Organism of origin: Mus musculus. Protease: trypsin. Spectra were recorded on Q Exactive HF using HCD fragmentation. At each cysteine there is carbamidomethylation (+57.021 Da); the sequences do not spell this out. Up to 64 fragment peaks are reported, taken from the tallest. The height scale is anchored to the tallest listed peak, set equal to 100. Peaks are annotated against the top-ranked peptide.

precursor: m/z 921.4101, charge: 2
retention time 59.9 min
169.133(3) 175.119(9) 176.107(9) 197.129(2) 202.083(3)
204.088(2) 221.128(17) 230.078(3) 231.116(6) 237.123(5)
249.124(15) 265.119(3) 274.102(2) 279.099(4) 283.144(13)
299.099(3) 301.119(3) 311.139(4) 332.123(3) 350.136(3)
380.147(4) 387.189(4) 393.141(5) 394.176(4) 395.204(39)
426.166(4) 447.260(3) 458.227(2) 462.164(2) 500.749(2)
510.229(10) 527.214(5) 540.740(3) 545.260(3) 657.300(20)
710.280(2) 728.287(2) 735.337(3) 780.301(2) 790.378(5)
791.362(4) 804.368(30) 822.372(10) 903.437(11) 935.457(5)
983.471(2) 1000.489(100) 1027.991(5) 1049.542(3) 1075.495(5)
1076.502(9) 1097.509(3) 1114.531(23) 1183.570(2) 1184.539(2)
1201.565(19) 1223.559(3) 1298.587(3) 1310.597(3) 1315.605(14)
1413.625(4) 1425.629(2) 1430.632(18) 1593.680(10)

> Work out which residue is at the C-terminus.
Arginine, written R.

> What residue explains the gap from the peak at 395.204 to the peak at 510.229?
For a gap of 115.025, the match is aspartate (D), with residue mass 115.027.

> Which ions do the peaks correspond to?
internal PV-28 (169.133) | y1 (175.119) | internal PV (197.129) | internal NS (202.083) | a2 (221.128) | internal DN (230.078) | b2-18 (231.116) | internal TY-28 (237.123) | b2 (249.124) | internal TY (265.119) | internal YD (279.099) | internal TYD (380.147) | internal YDN (393.141) | b3-18 (394.176) | y3 (395.204) | y8^2 (500.749) | y4 (510.229) | b4 (527.214) | y5 (657.300) | b6-18 (710.280) | b6 (728.287) | y6 (804.368) | y7 (903.437) | y8-17 (983.471) | y8 (1000.489) | y9-17 (1097.509) | y9 (1114.531) | y10-17 (1184.539) | y10 (1201.565) | y11-17 (1298.587) | y11 (1315.605) | y12 (1430.632)

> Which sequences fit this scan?
FTYDNSNPVFFDGYR
Estimated probability: 99%